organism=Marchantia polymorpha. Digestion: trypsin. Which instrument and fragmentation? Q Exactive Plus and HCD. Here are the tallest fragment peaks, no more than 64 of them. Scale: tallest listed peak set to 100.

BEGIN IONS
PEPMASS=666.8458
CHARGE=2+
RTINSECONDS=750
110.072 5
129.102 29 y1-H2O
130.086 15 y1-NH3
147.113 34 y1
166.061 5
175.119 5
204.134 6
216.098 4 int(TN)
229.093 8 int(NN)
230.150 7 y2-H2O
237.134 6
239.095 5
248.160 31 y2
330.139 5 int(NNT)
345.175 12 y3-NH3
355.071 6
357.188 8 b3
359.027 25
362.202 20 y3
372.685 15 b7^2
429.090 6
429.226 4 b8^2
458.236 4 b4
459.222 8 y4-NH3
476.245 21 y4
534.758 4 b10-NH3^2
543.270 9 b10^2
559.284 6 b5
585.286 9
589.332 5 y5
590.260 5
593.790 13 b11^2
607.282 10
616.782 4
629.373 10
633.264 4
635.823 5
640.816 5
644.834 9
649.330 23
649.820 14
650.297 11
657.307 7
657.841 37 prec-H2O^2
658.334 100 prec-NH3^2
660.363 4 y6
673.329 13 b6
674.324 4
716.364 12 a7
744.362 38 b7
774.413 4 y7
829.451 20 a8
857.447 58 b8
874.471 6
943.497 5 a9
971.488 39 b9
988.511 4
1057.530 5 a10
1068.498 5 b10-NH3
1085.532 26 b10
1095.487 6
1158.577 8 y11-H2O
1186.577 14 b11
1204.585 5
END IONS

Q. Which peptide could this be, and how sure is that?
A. RAETTNALNNTK (prob. 0.99)